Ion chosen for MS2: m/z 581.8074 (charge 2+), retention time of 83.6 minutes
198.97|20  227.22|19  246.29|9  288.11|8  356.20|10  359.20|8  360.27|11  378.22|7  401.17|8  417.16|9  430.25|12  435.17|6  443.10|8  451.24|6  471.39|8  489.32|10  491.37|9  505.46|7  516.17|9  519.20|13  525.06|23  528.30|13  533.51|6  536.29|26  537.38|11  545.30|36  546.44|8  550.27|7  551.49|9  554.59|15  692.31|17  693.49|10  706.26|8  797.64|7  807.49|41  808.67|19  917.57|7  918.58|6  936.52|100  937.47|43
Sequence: ILEDFDAIAR (prob. 99%)
Calculated monoisotopic mass: 1161.6030 Da; Precursor error: -2.4 ppm; Share of listed intensity explained: 59%; Bond coverage: 7 of 9; Neutral mass: 1161.600 Da
Fragment matches: [(227.22, "b2"), (246.29, "y2"), (356.20, "b3"), (359.20, "y3"), (430.25, "y4"), (471.39, "b4"), (528.30, "y5-17"), (545.30, "y5"), (546.44, "y5 13C"), (692.31, "y6"), (693.49, "y6 13C"), (807.49, "y7"), (808.67, "y7 13C"), (917.57, "b8"), (936.52, "y8"), (937.47, "y8 13C")]

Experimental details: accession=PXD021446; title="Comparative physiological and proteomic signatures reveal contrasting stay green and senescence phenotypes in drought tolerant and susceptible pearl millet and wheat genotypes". The study covers Triticum aestivum and [Pennisetum] glaucum subsp. monodii. Comparative physiological and proteomic study of drought stress responses in drought-tolerant and susceptible genotypes of pearl millet (843-22B, ICTP8203) and wheat (White Fife, TRI 5630). Roots, leaves and seeds were collected from well-watered control and drought-stressed plants with four biological replicates per condition to define stay-green and senescence proteome signatures. Recorded for this sample: extract: total protein, SDS-PAGE pre-fractionated, in-gel tryptic digest. Proteolytic enzyme: trypsin. Acquisition details: instrument LTQ Orbitrap Elite, fragmentation CID. Fragment masses are of low resolution, good to about 0.5 m/z.